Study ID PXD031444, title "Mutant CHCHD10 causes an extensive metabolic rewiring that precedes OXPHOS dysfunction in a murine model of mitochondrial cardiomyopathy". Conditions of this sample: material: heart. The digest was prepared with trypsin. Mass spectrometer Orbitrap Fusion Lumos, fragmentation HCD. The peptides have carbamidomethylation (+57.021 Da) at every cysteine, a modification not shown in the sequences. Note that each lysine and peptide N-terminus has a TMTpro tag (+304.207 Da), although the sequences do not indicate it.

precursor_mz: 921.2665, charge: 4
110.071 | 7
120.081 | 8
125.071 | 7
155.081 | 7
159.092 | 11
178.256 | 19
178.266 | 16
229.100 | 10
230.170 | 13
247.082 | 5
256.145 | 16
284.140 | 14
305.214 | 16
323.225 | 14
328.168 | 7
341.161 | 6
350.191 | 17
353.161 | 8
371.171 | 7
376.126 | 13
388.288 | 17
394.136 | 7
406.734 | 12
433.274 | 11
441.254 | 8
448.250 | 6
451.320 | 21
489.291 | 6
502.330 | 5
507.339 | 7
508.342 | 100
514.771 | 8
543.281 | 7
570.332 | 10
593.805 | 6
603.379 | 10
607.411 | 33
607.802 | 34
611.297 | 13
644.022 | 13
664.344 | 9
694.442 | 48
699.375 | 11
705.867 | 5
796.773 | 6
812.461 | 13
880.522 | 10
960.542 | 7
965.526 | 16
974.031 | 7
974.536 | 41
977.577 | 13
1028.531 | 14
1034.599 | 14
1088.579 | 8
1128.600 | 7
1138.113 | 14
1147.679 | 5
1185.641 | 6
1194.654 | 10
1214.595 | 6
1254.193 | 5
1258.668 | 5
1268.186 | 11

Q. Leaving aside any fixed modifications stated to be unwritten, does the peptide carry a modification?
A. No, nothing to report.

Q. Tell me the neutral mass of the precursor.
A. Neutral mass: 3681.037 Da; formula: (m/z − 1.00728) × 4.

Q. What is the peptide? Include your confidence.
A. {"QHEITDGEITSKPMVLFLGPWSVGK": 0.99}

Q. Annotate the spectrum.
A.
110.071	imm. H
120.081	imm. F
155.081	int GP
159.092	imm. W
229.100	int PM
256.145	int PW-CO
284.140	int PW
305.214	whole tag
328.168	int PMV
341.161	int GPW
350.191	b3++
353.161	int PWS-H2O
371.171	int PWS
406.734	b4++
433.274	b1
441.254	int PMVL
448.250	b5-H2O++
451.320	y1
489.291	y6++
508.342	y2
514.771	b6++
543.281	b7++
570.332	b2
607.411	y3
607.802	b8++
664.344	b9++
694.442	y4
699.375	b3
705.867	b10-H2O++
796.773	b16+++
812.461	b4
880.522	y5
960.542	y6-NH3
965.526	b12-H2O++
974.536	b12++
977.577	y6
1028.531	b6
1034.599	y7
1088.579	b14++
1138.113	b15++
1147.679	y8
1194.654	b16++
1214.595	b8
1268.186	b17++